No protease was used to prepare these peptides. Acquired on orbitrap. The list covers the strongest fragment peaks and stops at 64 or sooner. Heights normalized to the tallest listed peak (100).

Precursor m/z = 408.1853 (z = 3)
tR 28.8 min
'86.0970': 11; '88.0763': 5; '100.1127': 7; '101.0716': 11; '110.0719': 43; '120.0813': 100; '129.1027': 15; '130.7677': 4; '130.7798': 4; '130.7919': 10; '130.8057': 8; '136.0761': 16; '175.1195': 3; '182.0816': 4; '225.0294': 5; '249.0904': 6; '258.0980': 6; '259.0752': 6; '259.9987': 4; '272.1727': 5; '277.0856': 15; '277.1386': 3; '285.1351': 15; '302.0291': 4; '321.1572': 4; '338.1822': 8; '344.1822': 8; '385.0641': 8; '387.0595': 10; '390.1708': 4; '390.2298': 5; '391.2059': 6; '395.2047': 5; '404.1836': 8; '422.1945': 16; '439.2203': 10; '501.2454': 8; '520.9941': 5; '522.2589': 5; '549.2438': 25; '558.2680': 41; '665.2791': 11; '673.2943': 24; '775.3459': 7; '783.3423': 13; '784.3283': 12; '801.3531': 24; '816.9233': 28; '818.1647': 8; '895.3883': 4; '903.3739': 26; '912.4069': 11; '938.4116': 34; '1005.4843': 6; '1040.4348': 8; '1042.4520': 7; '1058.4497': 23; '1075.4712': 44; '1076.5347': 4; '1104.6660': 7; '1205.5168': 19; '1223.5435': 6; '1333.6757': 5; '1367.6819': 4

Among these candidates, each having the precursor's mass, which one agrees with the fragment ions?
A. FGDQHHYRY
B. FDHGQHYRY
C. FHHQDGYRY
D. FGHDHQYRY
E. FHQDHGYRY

Best fit: C

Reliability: 0.99
Fragment assignments: imm. Q 101.0716; imm. H 110.0719; imm. F 120.0813; imm. Y 136.0761; y1 182.0816; b2 285.1351; y2-NH3 321.1572; y2 338.1822; b3-H2O 404.1836; b3 422.1945; y3 501.2454; y4 558.2680; b5 665.2791; y5 673.2943; y6-H2O 783.3423; y6-NH3 784.3283; y6 801.3531; y7 938.4116; y8-NH3 1058.4497; y8 1075.4712